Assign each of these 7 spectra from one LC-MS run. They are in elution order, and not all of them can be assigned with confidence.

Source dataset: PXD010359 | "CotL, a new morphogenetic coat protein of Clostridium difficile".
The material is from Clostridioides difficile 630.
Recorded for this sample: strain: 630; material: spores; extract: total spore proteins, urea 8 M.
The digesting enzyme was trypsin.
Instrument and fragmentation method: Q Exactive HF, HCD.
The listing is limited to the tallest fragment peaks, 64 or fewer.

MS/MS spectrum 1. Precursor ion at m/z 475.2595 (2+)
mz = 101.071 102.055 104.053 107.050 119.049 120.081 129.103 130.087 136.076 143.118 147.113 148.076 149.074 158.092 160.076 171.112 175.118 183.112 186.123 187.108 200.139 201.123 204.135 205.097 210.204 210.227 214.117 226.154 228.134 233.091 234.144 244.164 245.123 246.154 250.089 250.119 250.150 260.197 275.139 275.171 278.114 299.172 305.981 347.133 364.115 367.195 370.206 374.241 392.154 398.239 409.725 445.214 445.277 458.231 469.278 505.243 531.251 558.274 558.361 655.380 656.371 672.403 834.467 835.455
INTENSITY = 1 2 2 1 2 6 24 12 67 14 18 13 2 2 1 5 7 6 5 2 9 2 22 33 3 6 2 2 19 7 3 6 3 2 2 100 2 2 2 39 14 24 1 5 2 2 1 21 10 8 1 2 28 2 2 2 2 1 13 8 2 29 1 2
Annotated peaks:
147.113,y1 +K
204.135,y2 +G
275.171,y3 +A
374.241,y4 +V
445.277,y5 +A
558.361,y6 +I
672.403,y7 +N
278.114,b2 +[+57.0215]-GY
392.154,b3 +N
505.243,b4 +I
129.103,y1-H2O
130.087,y1-NH3
186.123,y2-H2O
187.108,y2-NH3
655.380,y7-NH3
409.725,y8-NH3++
250.119,a2
143.118,internal AV-CO
171.112,internal AV
200.139,internal NI-CO
228.134,internal NI
299.172,internal NIA
398.239,internal NIAV
136.076,Y immonium
Call: [+57.0215]-GYNIAVAGK (70%) / something else (30%)

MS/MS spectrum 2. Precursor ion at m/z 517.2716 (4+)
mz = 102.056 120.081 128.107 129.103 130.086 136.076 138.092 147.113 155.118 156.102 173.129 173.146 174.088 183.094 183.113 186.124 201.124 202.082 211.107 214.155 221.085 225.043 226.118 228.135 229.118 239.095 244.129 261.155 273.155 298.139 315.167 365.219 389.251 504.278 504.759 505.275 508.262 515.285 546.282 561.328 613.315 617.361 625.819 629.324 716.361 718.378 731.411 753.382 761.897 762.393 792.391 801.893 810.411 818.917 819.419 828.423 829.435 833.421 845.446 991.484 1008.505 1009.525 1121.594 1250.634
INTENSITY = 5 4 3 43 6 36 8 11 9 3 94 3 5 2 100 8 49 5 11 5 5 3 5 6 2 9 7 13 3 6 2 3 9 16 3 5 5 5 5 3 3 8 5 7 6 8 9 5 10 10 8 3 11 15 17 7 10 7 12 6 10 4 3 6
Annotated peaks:
147.113,y1 +K
261.155,y2 +N
389.251,y3 +K
504.278,y4 +D
617.361,y5 +L
845.446,y7 +NN
1008.505,y8 +Y
504.759,y8++
1121.594,y9 +I
1250.634,y10 +E
625.819,y10++
718.378,y12++ +GK
761.897,y13++ +S
508.262,y13+++
818.917,y14++ +N
546.282,y14+++
229.118,b2 +EV
129.103,y1-H2O
130.086,y1-NH3
244.129,y2-NH3
828.423,y7-NH3
991.484,y8-NH3
753.382,y13-NH3++
810.411,y14-NH3++
211.107,b2-H2O
298.139,b3-H2O
102.056,a1
201.124,a2
174.088,internal NS-CO
186.124,internal GK
202.082,internal NS
228.135,internal LN
273.155,internal SGK
315.167,internal SLN
136.076,Y immonium
762.393,y13++ isotope
819.419,y14++ isotope
Call: EVSLNSGKEIYNNLDKNK at M+1 (99%)
Formula: C88H145N25O32; Protein: D-alanine--D-alanine ligase (ddl, Q18BS9); Protein positions: 15-32

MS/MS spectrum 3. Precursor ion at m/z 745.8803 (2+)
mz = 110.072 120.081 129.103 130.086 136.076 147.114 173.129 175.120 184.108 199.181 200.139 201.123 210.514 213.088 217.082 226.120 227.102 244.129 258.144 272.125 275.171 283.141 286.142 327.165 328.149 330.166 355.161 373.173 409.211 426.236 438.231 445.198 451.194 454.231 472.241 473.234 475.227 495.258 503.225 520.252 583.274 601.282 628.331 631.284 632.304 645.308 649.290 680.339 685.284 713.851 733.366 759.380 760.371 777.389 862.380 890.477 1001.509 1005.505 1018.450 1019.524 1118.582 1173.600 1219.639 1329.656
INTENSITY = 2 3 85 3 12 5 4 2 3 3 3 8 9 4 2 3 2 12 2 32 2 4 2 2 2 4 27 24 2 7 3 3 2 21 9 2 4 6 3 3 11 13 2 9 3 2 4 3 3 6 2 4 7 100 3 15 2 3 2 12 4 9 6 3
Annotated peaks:
147.114,y1 +K
275.171,y2 +Q
438.231,y3 +Y
495.258,y4 +G
680.339,y6 +GQ
777.389,y7 +P
890.477,y8 +I
1019.524,y9 +E
1118.582,y10 +V
1219.639,y11 +T
272.125,b2 +[+57.0215]-VD
373.173,b3 +T
472.241,b4 +V
601.282,b5 +E
130.086,y1-NH3
258.144,y2-NH3
760.371,y7-NH3
1001.509,y9-H2O
355.161,b3-H2O
454.231,b4-H2O
583.274,b5-H2O
129.103,a1
244.129,a2
173.129,internal TV-CO
201.123,internal TV
217.082,internal DT
283.141,internal PGQ
330.166,internal TVE
445.198,internal DTVE
503.225,internal PGQGY
631.284,internal PGQGYQ
136.076,Y immonium
Call: [+57.0215]-VDTVEIPGQGYQK (70%) / something else (30%)

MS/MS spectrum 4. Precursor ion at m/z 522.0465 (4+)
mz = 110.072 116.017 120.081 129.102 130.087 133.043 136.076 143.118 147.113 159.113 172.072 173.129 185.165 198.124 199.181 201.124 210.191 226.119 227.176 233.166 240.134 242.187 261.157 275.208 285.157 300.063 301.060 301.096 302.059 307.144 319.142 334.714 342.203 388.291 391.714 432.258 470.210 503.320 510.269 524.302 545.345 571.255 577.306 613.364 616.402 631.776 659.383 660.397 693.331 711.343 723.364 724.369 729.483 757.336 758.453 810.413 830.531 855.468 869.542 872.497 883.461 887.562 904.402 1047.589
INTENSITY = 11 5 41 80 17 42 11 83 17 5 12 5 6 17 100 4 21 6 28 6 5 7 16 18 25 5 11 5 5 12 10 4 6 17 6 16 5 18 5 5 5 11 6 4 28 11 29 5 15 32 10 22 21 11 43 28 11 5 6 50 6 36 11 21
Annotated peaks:
147.113,y1 +K
275.208,y2 +K
388.291,y3 +I
503.320,y4 +D
616.402,y5 +I
729.483,y6 +L
830.531,y7 +T
887.562,y8 +G
1047.589,y9 +C[+57.0215]
524.302,y9++
227.176,b2 +LI
129.102,y1-H2O
130.087,y1-NH3
869.542,y8-H2O
199.181,a2
342.203,internal LID
110.072,H immonium
133.043,C(cam) immonium
Call: LIVTTHASNVC[+57.0215]GTLIDIKK at M+2 (98%)
Formula: C91H159N25O28S; Protein: cysteine desulfurase (CD630_36700, Q181S2); Protein positions: 140-158

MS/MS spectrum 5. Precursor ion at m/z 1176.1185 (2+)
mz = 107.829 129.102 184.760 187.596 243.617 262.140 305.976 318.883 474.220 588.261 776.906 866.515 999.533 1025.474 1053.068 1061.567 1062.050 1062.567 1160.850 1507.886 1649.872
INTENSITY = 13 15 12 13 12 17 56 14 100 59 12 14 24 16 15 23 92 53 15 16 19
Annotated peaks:
262.140,y2 +DK
474.220,y4 +PD
588.261,y5 +N
1061.567,y20++
1649.872,b16
129.102,y1-H2O
Call: LDPNTGTLIRDGVPSIINPDDK at M+1 (60%) / something else (40%)

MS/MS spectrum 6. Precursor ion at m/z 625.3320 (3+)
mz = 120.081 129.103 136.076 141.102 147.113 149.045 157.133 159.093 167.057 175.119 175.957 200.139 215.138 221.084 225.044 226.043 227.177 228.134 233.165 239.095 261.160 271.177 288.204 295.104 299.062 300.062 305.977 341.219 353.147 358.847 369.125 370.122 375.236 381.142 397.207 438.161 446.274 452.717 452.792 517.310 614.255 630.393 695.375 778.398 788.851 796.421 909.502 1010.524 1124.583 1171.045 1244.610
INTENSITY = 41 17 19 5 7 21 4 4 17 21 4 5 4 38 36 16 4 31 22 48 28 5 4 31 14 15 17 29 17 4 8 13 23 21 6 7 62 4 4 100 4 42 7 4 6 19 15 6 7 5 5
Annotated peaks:
175.119,y1 +R
288.204,y2 +L
375.236,y3 +S
446.274,y4 +A
517.310,y5 +A
630.393,y6 +L
1010.524,y10
1124.583,y12 +GG
261.160,b2 +FL
1244.610,b12
271.177,y2-NH3
233.165,a2
215.138,internal IT
227.177,internal LI
381.142,internal PN[-17.0265]GE
120.081,F immonium
Call: FLITQFGGPN[-17.0265]GELAASLR (65%) / something else (35%)

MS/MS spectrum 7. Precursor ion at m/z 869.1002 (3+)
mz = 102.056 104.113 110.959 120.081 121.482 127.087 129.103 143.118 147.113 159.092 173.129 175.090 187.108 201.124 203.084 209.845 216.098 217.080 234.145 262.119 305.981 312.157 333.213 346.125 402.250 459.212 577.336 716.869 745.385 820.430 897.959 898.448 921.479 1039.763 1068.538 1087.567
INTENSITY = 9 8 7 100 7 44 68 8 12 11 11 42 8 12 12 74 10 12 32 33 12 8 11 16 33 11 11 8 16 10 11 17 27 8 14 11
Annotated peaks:
147.113,y1 +K
234.145,y2 +S
333.213,y3 +V
577.336,y5 +ML
820.430,y7 +NE
921.479,y8 +T
1068.538,y9 +F
203.084,b2 +AM
129.103,y1-H2O
175.090,a2
102.056,E immonium
120.081,F immonium
Call: AMFNESVKPYLQQFTNEMLVSK at M+1 (90%)
Formula: C117H182N28O35S2; Protein: Putative competence-damage inducible protein (cinA, Q18BS8); Protein positions: 158-179